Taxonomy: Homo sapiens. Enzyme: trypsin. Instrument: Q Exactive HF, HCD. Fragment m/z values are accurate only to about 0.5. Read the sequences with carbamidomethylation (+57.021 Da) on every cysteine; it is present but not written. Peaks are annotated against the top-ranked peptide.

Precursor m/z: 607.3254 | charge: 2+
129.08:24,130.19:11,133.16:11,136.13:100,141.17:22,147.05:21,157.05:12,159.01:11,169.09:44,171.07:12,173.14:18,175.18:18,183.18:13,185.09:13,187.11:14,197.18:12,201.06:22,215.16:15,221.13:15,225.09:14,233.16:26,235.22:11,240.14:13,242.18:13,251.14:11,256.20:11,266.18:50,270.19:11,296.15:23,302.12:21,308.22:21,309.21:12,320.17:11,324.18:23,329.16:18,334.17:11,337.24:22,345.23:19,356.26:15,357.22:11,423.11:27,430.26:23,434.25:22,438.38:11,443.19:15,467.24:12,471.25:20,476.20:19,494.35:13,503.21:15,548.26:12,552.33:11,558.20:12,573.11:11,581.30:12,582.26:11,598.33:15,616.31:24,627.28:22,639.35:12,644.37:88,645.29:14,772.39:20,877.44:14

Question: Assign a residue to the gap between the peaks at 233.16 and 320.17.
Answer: Measured gap 87.01 versus residue mass 87.03: a match to serine (S).

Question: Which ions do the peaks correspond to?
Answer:
- 136.13: Y immonium
- 644.37: b7
- 266.18: b3
- 169.09: b2
- 233.16: y2
- 434.25: b5
- 337.24: b4
- 141.17: a2
- 598.33: prec-H2O++
- 215.16: y2-H2O
- 877.44: y8
- 645.29: b7 isotope
- 320.17: y3

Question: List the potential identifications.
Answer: PAPAPPLYSSLT
Est. probability: 0.99

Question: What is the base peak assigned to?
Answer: m/z: 136.13 | Ion: Y immonium | Description: the immonium ion of tyrosine

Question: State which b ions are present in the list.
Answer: b2, b3, b4, b5 and b7.